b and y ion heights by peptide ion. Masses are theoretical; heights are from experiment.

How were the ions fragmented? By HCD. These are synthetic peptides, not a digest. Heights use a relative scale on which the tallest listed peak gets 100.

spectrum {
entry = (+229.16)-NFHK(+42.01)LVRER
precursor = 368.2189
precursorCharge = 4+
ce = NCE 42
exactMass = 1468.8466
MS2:
175.119=34 "y1"
230.635=1 "y3++"
280.169=4 "y4++"
304.162=13 "y2"
314.674=1 "b3++"
327.198=4 "y7+++"
336.711=11 "y5++"
344.213=100 "b1"
399.727=3 "b4++"
421.764=18 "y6++"
460.263=1 "y3"
490.293=5 "y7++"
491.282=21 "b2"
559.331=1 "y4"
628.340=6 "b3"
672.415=2 "y5"
}

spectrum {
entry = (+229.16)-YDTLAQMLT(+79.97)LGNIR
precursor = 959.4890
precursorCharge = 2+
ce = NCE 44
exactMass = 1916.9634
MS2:
175.119=52 "y1"
288.203=12 "y2"
393.234=25 "b1"
402.246=6 "y3"
459.267=17 "y4"
508.260=100 "b2"
572.352=22 "y5"
609.308=58 "b3"
722.392=47 "b4"
793.429=43 "b5"
921.488=44 "b6"
1052.528=13 "b7"
1165.612=3 "b8"
}

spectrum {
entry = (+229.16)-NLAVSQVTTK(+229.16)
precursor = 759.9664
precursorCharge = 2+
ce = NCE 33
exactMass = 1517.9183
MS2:
344.213=64 "b1"
376.276=91 "y1"
457.297=55 "b2"
477.323=27 "y2"
528.334=100 "b3"
578.371=64 "y3"
627.403=64 "b4"
677.440=27 "y4"
714.435=27 "b5"
805.498=18 "y5"
842.493=36 "b6"
892.530=73 "y6"
941.562=27 "b7"
991.599=36 "y7"
1042.609=9 "b8"
1062.636=36 "y8"
1175.720=18 "y9"
}

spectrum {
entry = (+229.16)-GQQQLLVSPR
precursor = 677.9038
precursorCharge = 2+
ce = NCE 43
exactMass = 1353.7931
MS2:
175.119=45 "y1"
272.172=53 "y2"
287.192=37 "b1"
359.204=32 "y3"
415.250=48 "b2"
458.272=17 "y4"
543.309=46 "b3"
571.356=16 "y5"
671.367=100 "b4"
684.440=11 "y6"
784.451=70 "b5"
812.499=9 "y7"
897.536=35 "b6"
940.557=8 "y8"
996.604=9 "b7"
1068.616=2 "y9"
1083.636=3 "b8"
}

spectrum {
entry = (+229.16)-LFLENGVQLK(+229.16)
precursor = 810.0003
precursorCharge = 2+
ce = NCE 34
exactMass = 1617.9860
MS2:
343.254=100 "b1"
376.276=79 "y1"
489.360=45 "y2"
490.323=73 "b2"
603.407=47 "b3"
617.418=52 "y3"
638.877=2 "y9++"
716.487=12 "y4"
732.449=51 "b4"
773.508=37 "y5"
846.492=25 "b5"
887.551=49 "y6"
903.514=24 "b6"
1002.582=27 "b7"
1016.594=34 "y7"
1129.678=29 "y8"
1130.641=35 "b8"
1243.725=18 "b9"
1276.746=46 "y9"
}